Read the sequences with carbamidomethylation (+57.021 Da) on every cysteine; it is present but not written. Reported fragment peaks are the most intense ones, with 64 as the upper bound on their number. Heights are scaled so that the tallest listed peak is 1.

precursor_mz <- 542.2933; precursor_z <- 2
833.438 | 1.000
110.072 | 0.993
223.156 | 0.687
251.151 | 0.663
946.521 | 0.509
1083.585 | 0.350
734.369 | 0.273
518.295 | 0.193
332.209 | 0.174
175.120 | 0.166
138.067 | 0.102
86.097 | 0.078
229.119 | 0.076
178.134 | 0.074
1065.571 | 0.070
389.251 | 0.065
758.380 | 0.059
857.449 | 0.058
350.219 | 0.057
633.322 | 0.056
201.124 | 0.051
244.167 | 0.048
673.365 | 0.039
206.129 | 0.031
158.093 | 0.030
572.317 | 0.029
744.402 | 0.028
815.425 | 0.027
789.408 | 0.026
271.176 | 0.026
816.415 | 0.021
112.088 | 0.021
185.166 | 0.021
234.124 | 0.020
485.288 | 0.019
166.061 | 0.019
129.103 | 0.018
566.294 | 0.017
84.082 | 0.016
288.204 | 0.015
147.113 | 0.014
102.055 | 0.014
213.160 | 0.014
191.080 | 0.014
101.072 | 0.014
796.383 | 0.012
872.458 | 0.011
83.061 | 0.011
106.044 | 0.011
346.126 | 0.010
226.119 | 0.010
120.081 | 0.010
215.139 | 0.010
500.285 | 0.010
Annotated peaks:
175.120 → y1
288.204 → y2
389.251 → y3
518.295 → y4
633.322 → y5
734.369 → y6
833.438 → y7
946.521 → y8
251.151 → b2
350.219 → b3
566.294 → b5
796.383 → b7
158.093 → y1-17
271.176 → y2-17
500.285 → y4-18
815.425 → y7-18
816.415 → y7-17
332.209 → b3-18
223.156 → a2
1083.585 → parent
185.166 → int LV-28
201.124 → int VT
213.160 → int LV
215.139 → int TL
346.126 → int TDE
86.097 → L/I immonium
102.055 → E immonium
110.072 → H immonium
112.088 → R-17 immonium
Interpretation: HLVTDETLR
How sure: 99%
Also possible: none in contention
Monoisotopic mass: 1082.5720 Da
Bond coverage: 8 of 8
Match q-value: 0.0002
Observed mass: 1082.572 Da
Residues the ladder does not order: none

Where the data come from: The sample derives from Streptomyces rimosus subsp. rimosus. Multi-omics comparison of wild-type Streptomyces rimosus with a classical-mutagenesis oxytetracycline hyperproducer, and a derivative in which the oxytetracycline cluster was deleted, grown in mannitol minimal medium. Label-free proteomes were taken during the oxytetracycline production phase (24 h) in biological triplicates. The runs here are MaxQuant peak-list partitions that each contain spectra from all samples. The sample: material: cells. Proteolysis was carried out with trypsin. Recorded on Q Exactive HF. Fragment m/z values are singly charged equivalents where a charge could be assigned, and as recorded otherwise.